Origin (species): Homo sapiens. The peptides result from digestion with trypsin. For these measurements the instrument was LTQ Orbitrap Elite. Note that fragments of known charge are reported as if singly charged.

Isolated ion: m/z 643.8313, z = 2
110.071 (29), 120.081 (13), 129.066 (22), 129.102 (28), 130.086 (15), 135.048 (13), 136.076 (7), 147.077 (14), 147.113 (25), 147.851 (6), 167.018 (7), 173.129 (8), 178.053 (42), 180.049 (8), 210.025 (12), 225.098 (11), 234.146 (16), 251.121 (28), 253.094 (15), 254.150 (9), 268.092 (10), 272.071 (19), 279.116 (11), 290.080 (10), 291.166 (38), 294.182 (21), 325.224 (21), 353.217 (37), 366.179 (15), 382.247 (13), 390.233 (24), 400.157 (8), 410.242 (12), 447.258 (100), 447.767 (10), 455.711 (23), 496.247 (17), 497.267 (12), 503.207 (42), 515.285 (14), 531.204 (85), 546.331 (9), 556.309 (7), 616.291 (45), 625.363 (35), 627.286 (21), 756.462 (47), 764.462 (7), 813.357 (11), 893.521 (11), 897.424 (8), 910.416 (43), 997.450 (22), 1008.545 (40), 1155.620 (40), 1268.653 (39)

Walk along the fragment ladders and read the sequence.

At charge 2+, a precursor m/z of 643.8313 gives a neutral mass of 1285.648 Da.

y ions in order from the C-terminus, measured from water plus a proton (19.018):
y1 147.113: +128.095 = K
y2 234.146: +87.033 = S
y3 291.166: +57.020 = G
y4 390.233: +99.067 = V
y5 447.258: +57.025 = G
y6 546.331: +99.073 = V
y8 756.462: +210.131 = a mass that would fit L/I + P
y9 893.521: +137.059 = H
y10 1008.545: +115.024 = D
y11 1155.620: +147.075 = F
Last y ion to whole peptide (MH+): 131.04 = M

b-ion ladder, read starting at the N-terminus, from a single proton (1.007):
b2 279.116: +278.109 = a mass that would fit D + Y, or F + M
b4 531.204: +252.088 = a mass that would fit D + H
b(n) 897.424: +366.220 = an unassigned stretch

These singly charged ions give only part of the sequence: MFDH<gap 210.131>VGVGSK.

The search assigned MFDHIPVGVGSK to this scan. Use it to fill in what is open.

The gap of 210.131 is IP, calculated 210.137.
Total: 1285.649 Da calculated, 1285.648 Da from the precursor.

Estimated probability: 0.98
Interpreted peaks: 147.113 = y(1) +K, 234.146 = y(2) +S, 291.166 = y(3) +G, 390.233 = y(4) +V, 447.258 = y(5) +G, 546.331 = y(6) +V, 756.462 = y(8) +IP, 893.521 = y(9) +H, 1008.545 = y(10) +D, 1155.620 = y(11) +F, 279.116 = b(2) +MF, 531.204 = b(4) +DH, 897.424 = b(8), 129.102 = y(1)-H2O, 130.086 = y(1)-NH3, 625.363 = y(7)-H2O, 251.121 = a(2), 503.207 = a(4), 225.098 = int(DH-CO), 253.094 = int(DH), 254.150 = int(PVG), 353.217 = int(PVGV), 366.179 = int(DHI), 410.242 = int(PVGVG), 110.071 = imm(H), 120.081 = imm(F)